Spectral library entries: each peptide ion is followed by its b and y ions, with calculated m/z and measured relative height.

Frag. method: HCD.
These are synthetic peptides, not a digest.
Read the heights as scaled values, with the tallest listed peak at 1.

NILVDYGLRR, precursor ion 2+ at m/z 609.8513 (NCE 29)
175.119:0.250 <y1>
228.134:0.510 <b2>
332.698:1.000 <y5++>
341.218:0.290 <b3>
390.212:0.040 <y6++>
439.746:0.060 <y7++>
440.287:0.060 <b4>
496.288:0.260 <y8++>
501.326:0.040 <y4>
552.830:0.060 <y9++>
555.314:0.140 <b5>
664.389:0.570 <y5>
779.416:0.140 <y6>
878.484:0.150 <y7>
991.568:0.170 <y8>
1044.584:0.150 <b9>

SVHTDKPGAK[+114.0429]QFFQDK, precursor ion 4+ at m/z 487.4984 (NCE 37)
147.113:0.540 <y1>
187.108:0.200 <b2>
262.140:0.850 <y2>
324.167:0.600 <b3>
390.198:0.450 <y3>
425.214:0.180 <b4>
447.227:0.110 <b9++>
537.267:1.000 <y4>
540.241:0.170 <b5>
640.325:0.080 <y10++>
668.336:0.150 <b6>
684.335:0.520 <y5>
812.394:0.100 <y6>

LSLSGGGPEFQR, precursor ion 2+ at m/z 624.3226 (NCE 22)
175.119:0.110 <y1>
201.123:0.420 <b2>
303.178:0.120 <y2>
314.207:0.120 <b3>
401.239:0.320 <b4>
424.206:0.060 <y8++>
450.246:0.110 <y3>
458.261:0.070 <b5>
467.723:0.180 <y9++>
524.265:1.000 <y10++>
567.781:0.260 <y11++>
572.304:0.070 <b7>
676.341:0.290 <y5>
733.363:0.250 <y6>
790.384:0.350 <y7>
798.399:0.030 <b9>
847.406:0.760 <y8>
934.438:0.920 <y9>
945.468:0.020 <b10>
1047.522:0.160 <y10>
1073.526:0.030 <b11>
1134.554:0.090 <y11>

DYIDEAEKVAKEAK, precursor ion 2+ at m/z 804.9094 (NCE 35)
147.113:0.250 <y1>
218.150:0.410 <y2>
279.098:1.000 <b2>
347.193:0.160 <y3>
392.182:0.190 <b3>
475.287:0.210 <y4>
487.287:0.050 <y9++>
507.209:0.120 <b4>
546.325:0.320 <y5>
551.809:0.100 <y10++>
609.322:0.170 <y11++>
636.251:0.060 <b5>
645.393:0.240 <y6>
665.864:0.200 <y12++>
696.338:0.030 <b12++>
707.288:0.060 <b6>
731.857:0.030 <b13++>
747.396:0.070 <y13++>
773.488:0.210 <y7>
836.331:0.040 <b7>
902.531:0.180 <y8>
973.568:0.250 <y9>
1063.494:0.080 <b9>
1102.610:0.130 <y10>
1134.531:0.060 <b10>
1217.637:0.340 <y11>
1262.626:0.020 <b11>
1330.721:0.060 <y12>
1391.669:0.030 <b12>

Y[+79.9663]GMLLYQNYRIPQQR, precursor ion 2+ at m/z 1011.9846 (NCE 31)
175.119:0.250 <y1>
303.178:0.070 <y2>
432.099:0.210 <b3>
528.289:1.000 <y4>
537.794:0.050 <y8++>
545.183:0.160 <b4>
601.823:0.360 <y9++>
641.373:0.200 <y5>
658.267:0.050 <b5>
683.355:0.620 <y10++>
739.897:0.280 <y11++>
796.439:0.230 <y12++>
890.470:0.070 <y14++>
960.537:0.050 <y7>
1382.596:0.080 <b10>
1495.680:0.290 <b11>

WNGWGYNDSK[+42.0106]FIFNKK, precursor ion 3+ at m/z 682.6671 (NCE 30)
147.113:0.080 <y1>
268.663:0.010 <y4++>
275.208:0.060 <y2>
301.130:0.150 <b2>
358.151:0.110 <b3>
389.251:0.110 <y3>
398.739:0.030 <y6++>
483.792:0.040 <y7++>
527.308:0.120 <y8++>
536.319:0.290 <y4>
584.822:0.070 <y9++>
641.843:0.210 <y10++>
649.403:0.190 <y5>
723.375:0.190 <y11++>
751.886:1.000 <y12++>
796.472:0.270 <y6>
844.925:0.230 <y13++>
873.436:0.650 <y14++>
930.457:0.290 <y15++>
950.444:0.060 <b15++>
966.577:0.090 <y7>
1053.609:0.130 <y8>
1080.417:0.010 <b9>
1168.636:0.090 <y9>
1282.679:0.130 <y10>
1502.764:0.060 <y12>